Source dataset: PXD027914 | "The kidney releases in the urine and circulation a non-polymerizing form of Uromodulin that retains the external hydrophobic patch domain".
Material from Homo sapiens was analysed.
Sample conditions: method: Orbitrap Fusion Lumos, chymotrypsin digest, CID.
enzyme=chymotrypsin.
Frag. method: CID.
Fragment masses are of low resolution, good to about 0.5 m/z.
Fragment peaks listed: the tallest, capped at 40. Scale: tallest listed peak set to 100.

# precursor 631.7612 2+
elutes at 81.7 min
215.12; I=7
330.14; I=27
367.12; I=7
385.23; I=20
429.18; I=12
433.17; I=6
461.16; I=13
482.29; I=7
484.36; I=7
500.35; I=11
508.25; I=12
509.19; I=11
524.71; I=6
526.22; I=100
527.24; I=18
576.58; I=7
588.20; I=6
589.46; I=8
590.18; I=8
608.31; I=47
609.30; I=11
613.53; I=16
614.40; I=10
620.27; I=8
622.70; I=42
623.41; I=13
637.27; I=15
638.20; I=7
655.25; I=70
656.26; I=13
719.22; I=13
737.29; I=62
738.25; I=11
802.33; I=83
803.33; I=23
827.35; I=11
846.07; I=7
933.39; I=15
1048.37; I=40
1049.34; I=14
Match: VDDMFEPHSW
Estimated probability: 0.99
Formula: C57H75N13O18S
Intensity explained: 82%
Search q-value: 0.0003
From protein: Lysosomal Pro-X carboxypeptidase (PRCP, P42785)
Organism: Homo sapiens
Observed mass: 1261.508 Da
Peptide ends: one end was not made by the enzyme
Order not fixed by the main ion series: V1-D2, H8-W10
Matched peaks:
215.12 → b(2)
330.14 → b(3)
429.18 → y(3)
433.17 → a(4)
461.16 → b(4)
508.25 → y(4)-18
524.71 → y(8)^2
526.22 → y(4)
527.24 → y(4) isotope
590.18 → b(5)-18
608.31 → b(5)
609.30 → b(5) isotope
622.70 → prec-18^2
637.27 → y(5)-18
638.20 → y(5)-18 isotope
655.25 → y(5)
656.26 → y(5) isotope
719.22 → b(6)-18
737.29 → b(6)
738.25 → b(6) isotope
802.33 → y(6)
803.33 → y(6) isotope
933.39 → y(7)
1048.37 → y(8)
1049.34 → y(8) isotope